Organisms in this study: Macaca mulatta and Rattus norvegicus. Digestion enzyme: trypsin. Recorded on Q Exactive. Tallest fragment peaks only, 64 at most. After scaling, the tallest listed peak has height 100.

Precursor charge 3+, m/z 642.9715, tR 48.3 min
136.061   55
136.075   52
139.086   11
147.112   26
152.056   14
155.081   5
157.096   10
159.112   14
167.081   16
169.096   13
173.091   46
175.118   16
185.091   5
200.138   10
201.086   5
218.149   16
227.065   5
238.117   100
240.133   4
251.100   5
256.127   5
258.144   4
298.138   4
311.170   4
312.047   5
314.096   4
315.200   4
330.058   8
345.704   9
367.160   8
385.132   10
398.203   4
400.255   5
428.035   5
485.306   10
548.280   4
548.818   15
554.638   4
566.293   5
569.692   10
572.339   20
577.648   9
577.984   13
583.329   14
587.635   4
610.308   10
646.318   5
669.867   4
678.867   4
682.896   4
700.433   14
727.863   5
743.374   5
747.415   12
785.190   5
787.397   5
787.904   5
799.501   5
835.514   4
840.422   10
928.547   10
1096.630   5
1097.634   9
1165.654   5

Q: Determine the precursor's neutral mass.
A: Neutral mass: 1925.893 Da; formula: (m/z − 1.00728) × 3.

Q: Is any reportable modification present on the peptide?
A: Yes, the peptide is modified: phosphorylation on S1 and phosphorylation on S7.

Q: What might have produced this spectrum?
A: S[+79.9663]PAEAKS[+79.9663]PAEVKSPAVAK (99%)

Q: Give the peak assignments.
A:
b3-H3PO4+ 238.117
AE-CO internal 173.091
y1+ 147.112
y6+ 572.339
b2-H3PO4+ 167.081
y2+ 218.149
y11++ 548.818
y12-H3PO4++ 583.329
y3++ 159.112
y7+ 700.433
PA internal 169.096
y15-H3PO4++ 747.415
y2-H2O+ 200.138
y5+ 485.306
precursor-H3PO4+++ 610.308
y9+ 928.547
SP-CO internal 157.096
b4-H3PO4+ 367.160
y15-H2O++ 13C 787.904
y8+ 799.501
SPA internal 256.127
y11+ 1096.630
SP internal 185.091
y15-H2O++ 787.397
b6-H3PO4+ 566.293
y12-H3PO4+ 1165.654
y8++ 400.255
AE internal 201.086
VKS internal 315.200
PAE internal 298.138
y14-H3PO4++ 682.896